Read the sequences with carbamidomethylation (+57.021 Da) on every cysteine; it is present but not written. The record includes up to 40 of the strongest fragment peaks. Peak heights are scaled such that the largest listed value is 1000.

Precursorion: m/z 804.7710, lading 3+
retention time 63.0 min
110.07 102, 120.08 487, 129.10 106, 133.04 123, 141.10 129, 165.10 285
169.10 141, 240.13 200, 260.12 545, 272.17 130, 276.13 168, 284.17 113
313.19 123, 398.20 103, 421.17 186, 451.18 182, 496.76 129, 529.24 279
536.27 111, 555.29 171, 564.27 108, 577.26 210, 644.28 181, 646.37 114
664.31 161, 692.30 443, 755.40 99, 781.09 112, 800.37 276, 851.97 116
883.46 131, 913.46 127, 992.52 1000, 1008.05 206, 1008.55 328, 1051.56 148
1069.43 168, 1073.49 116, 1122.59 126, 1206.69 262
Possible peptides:
* APAASPTNPSPSKPLIQSIGPEPR	0.90
Mods: none; Elemental formula: C106H174N30O34; Monoisotopic mass: 2411.2809 Da; Precursor mass error: +4.3 ppm; Share of listed intensity explained: 31%; Cleavages seen: 11 of 23; Source protein: Karyopherin (Importin) beta 3 (A0A0F7SZ58); Protein positions: 73-96; Protein's organism: Phaffia rhodozyma; Order not shown by the fragments: P6-N8, P9-K13, P14-I16, S18-I19, G20-E22, P23-R24
Fragment ions:
1008.55: y19²⁺ iso1
1206.69: y11
1008.05: y19²⁺
240.13: b3
555.29: y5
1051.56: y20²⁺
169.10: b2
883.46: y8
272.17: y2
141.10: a2
1122.59: y22²⁺
313.19: int(PSK)
851.97: y16²⁺
781.09: y23³⁺
398.20: b5
755.40: y7

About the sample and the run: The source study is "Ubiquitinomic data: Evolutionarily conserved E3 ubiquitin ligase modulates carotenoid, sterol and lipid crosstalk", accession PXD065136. Species of origin: Phaffia rhodozyma. The sample: strain: CBS 6938; genotype: wild type; material: cells; time: 12 h culture; extract: K-ε-GG ubiquitin remnant peptide enrichment. Enzyme: trypsin. The mass spectrometer used was Q Exactive HF-X, with HCD as the fragmentation method.